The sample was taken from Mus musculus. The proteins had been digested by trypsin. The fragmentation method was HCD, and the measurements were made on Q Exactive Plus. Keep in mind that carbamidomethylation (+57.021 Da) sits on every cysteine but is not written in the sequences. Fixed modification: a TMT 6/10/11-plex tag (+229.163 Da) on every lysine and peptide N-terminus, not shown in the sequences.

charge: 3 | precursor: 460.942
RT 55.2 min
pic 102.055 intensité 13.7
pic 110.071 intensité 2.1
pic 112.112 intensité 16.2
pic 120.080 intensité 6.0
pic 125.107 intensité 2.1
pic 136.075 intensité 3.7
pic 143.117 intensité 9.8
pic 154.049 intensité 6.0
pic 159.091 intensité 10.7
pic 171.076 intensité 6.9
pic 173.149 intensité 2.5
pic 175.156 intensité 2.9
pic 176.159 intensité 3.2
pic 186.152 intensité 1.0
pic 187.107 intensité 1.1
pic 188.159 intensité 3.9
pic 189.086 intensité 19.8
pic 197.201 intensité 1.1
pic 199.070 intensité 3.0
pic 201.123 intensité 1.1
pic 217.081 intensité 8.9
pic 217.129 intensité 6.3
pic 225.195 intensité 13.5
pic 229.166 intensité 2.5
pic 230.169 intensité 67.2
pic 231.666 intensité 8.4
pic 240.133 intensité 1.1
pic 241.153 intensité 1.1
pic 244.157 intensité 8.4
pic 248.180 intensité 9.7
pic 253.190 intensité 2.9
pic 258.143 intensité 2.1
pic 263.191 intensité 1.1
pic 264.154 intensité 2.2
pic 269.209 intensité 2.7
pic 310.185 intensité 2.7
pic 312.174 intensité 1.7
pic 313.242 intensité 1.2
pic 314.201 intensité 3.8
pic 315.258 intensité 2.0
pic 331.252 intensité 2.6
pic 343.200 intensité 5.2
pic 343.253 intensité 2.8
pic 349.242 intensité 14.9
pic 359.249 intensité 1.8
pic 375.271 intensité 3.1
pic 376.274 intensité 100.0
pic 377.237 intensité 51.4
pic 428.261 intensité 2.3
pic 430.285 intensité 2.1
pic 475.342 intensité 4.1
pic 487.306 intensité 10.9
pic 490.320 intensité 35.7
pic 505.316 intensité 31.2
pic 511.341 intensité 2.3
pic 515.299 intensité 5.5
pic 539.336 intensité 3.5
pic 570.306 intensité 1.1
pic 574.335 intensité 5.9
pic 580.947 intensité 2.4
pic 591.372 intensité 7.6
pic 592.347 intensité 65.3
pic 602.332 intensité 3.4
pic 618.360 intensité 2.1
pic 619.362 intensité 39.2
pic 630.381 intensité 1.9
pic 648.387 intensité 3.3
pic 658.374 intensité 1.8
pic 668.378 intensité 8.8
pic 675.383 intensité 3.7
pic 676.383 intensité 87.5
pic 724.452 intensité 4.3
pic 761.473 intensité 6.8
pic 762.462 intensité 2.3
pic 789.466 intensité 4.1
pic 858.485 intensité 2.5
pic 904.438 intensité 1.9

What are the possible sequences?
  FIEGISEK 99%

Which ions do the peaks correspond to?
376.274 -> y1 | 676.383 -> b4 | 230.169 -> whole tag | 592.347 -> y3 | 377.237 -> b1 | 619.362 -> b3 | 490.320 -> b2 | 505.316 -> y2 | 189.086 -> int SE-CO | 349.242 -> a1 | 102.055 -> imm. E | 487.306 -> y2-H2O | 217.081 -> int SE | 244.157 -> y2-H2O^2+ | 591.372 -> a3 | 761.473 -> a5 | 120.080 -> imm. F | 574.335 -> y3-H2O | 789.466 -> b5 | 648.387 -> a4 | 199.070 -> int SE-H2O | 858.485 -> b6-H2O | 258.143 -> int GIS | 359.249 -> y1-NH3 | 658.374 -> b4-H2O | 201.123 -> int IS | 240.133 -> int GIS-H2O

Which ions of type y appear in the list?
y1, y2 and y3.

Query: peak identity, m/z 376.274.
m/z 376.274 is assigned as y1, that is, the last residue (K), charge 1+.